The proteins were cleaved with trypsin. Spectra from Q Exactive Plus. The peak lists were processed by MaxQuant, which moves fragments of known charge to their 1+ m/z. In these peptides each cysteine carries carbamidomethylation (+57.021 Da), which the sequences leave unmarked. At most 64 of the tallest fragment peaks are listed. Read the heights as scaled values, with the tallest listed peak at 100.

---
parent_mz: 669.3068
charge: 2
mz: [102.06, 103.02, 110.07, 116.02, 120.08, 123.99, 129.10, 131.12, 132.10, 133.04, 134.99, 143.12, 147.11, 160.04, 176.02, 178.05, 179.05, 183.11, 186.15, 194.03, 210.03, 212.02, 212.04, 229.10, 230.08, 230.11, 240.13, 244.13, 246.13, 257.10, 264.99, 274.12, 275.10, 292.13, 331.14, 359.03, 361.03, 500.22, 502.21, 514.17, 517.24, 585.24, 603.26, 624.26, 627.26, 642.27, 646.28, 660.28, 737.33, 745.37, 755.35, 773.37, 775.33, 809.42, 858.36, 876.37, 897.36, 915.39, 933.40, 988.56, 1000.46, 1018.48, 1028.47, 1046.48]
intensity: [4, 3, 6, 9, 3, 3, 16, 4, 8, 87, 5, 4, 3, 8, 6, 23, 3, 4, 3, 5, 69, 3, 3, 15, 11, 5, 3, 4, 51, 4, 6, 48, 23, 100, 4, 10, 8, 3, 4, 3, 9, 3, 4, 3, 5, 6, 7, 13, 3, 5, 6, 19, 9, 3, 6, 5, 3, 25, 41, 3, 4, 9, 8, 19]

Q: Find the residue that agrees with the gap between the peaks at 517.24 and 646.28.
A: Difference 129.04, in line with glutamate (E) (residue mass 129.04).

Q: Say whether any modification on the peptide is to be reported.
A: No modifications to list.

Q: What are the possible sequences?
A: CIKDEETGLCL
Confidence: 0.99
Competing matches: nothing close

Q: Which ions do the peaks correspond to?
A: 102.06: E immonium, 132.10: y_1, 133.04: a_1, 244.13: int(KD), 246.13: a_2, 274.12: b_2, 292.13: y_2, 331.14: int(GLC), 500.22: b_4-NH3, 502.21: int(KDEE), 517.24: b_4, 646.28: b_5, 775.33: b_6, 858.36: b_7-H2O, 876.37: b_7, 915.39: b_8-H2O, 933.40: b_8, 1018.48: a_9, 1028.47: b_9-H2O, 1046.48: b_9

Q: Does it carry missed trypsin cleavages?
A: Yes, 1; the enzyme did not cut after K3.

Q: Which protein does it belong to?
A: Desmoplakin (DSP, P15924), residues 2433 to 2443.